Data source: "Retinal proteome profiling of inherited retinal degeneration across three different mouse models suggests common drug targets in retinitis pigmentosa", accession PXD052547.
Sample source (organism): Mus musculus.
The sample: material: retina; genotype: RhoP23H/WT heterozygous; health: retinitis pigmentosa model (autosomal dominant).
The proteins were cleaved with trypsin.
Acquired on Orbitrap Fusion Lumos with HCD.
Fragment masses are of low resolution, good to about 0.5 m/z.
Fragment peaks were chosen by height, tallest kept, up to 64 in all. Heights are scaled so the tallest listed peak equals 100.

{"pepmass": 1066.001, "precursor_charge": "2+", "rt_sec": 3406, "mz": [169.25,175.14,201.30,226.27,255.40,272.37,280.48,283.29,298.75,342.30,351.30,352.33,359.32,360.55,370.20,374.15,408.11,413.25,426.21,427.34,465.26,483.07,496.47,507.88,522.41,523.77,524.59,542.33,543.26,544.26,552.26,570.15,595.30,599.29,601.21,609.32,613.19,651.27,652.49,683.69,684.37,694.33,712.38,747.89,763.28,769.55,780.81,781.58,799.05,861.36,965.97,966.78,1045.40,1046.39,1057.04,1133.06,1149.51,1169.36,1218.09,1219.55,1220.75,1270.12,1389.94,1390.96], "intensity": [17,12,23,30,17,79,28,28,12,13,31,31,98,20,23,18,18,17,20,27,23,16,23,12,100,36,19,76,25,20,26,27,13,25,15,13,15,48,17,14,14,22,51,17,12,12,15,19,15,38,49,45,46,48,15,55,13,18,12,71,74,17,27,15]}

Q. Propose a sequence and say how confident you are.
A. EAPAGGSGDGLSSPSPLEYSPR (confidence 99%)

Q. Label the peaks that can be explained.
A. 175.14 y1 | 272.37 y2 | 359.32 y3 | 522.41 y4 | 651.27 y5 | 861.36 y7 | 1045.40 y9 | 1219.55 y11 | 1389.94 y13 | 965.97 y20^2+ | 201.30 b2 | 426.21 b5 | 483.07 b6 | 570.15 b7 | 342.30 y3-17 | 351.30 b4-18 | 408.11 b5-18 | 465.26 b6-18 | 552.26 b7-18 | 609.32 b8-18 | 542.33 a7 | 599.29 a8 | 781.58 y15^2+ or b10-18 | 1057.04 precursor-18^2+ | 1390.96 y13 isotope

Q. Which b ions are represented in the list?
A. b2, b5, b6 and b7.

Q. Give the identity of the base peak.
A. The ion at m/z 522.41 is y4, corresponding to the last 4 residues (YSPR), charge 1+.